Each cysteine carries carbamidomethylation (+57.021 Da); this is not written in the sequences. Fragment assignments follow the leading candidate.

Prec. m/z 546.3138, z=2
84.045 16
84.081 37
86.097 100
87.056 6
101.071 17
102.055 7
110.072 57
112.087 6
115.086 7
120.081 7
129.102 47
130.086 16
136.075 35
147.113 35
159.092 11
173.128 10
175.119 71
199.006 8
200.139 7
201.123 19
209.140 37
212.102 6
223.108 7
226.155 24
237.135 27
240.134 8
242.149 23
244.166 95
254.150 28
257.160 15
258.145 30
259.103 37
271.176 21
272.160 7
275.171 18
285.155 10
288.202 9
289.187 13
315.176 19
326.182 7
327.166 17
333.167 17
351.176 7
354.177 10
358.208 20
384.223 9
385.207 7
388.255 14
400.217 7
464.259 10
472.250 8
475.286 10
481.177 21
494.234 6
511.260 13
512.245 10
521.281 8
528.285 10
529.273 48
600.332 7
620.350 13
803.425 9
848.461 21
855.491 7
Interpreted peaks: y(1) 147.113; y(2) 244.166; y(8) 855.491; b(2) 237.135; b(3) 351.176; b(4) 464.259; b(5) 521.281; b(6) 620.350; b(8) 848.461; y(1)-18 129.102; y(1)-17 130.086; y(2)-18 226.155; b(3)-18 333.167; a(2) 209.140; internal NIG 285.155; internal VNIG 384.223; internal GVLD 385.207; imm. K-17 84.081; imm. L/I 86.097; imm. N 87.056; imm. H 110.072
Best hit: HVNIGVLDPK, 0.99
Molecular formula: C49H82N14O14
Calculated mass: 1090.6135 Da
Precursor error: -0.4 ppm
Share of listed intensity explained: 46%
Bond coverage: 7 of 9
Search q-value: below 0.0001
From protein: Thioredoxin domain-containing protein (A0A3Q0KFZ1)
Precursor neutral mass: 1090.613 Da
Order taken from the database: H1-V2, L7-D8

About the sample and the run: Biological source: Schistosoma mansoni. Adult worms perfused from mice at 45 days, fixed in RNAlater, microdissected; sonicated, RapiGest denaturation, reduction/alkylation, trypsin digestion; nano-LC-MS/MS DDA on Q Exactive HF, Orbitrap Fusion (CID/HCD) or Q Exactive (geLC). Protein digestion was performed with trypsin.